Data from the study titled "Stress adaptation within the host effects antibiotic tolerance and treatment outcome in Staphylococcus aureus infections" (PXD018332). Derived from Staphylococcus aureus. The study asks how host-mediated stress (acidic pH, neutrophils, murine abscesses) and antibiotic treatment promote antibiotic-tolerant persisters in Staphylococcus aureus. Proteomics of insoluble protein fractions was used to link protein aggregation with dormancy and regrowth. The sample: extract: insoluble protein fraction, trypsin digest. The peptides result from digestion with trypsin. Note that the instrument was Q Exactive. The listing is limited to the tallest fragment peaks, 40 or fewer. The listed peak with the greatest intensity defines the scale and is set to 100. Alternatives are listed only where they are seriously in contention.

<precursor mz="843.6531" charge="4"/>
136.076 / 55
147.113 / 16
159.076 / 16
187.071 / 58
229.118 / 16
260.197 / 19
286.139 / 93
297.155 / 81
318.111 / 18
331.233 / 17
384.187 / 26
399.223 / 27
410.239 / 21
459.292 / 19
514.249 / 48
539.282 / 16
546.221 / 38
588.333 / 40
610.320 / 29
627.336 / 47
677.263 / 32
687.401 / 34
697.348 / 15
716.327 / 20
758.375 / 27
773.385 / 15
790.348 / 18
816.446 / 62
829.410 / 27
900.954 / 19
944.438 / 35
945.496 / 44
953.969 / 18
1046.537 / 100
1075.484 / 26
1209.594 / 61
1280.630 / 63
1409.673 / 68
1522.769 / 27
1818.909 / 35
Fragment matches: 147.113: y1 +K, 260.197: y2 +I, 331.233: y3 +A, 459.292: y4 +Q, 588.333: y5 +E, 687.401: y6 +V, 816.446: y7 +E, 945.496: y8 +E, 1046.537: y9 +T, 1209.594: y10 +Y, 1280.630: y11 +A, 1409.673: y12 +E, 1522.769: y13 +I, 1818.909: y16 +PAQ, 187.071: b2 +DA, 286.139: b3 +V, 399.223: b4 +I, 514.249: b5 +D, 627.336: b6 +I, 758.375: b7 +M, 829.410: b8 +A, 944.438: b9 +D, 1075.484: b10 +M, 900.954: y16-H2O(2+), 159.076: a2, 229.118: int ID, 297.155: int PAQ, 318.111: int MAD, 384.187: int SPAQ, 410.239: int PAQI, 539.282: int PAQIE, 610.320: int PAQIEA, 136.076: Imm-Y
Sequences that fit: {"DAVIDIMADMLDYSPAQIEAYTEEVEQAIK": "high"}
Formula: C147H231N33O53S2
Calculated mass: 3370.5836 Da
Protein: Aerobic glycerol-3-phosphate dehydrogenase (glpD, Q99UH2)
Protein positions: 515-544
Order not fixed by the main ion series: D1-A2, L11-S14, P15-Q17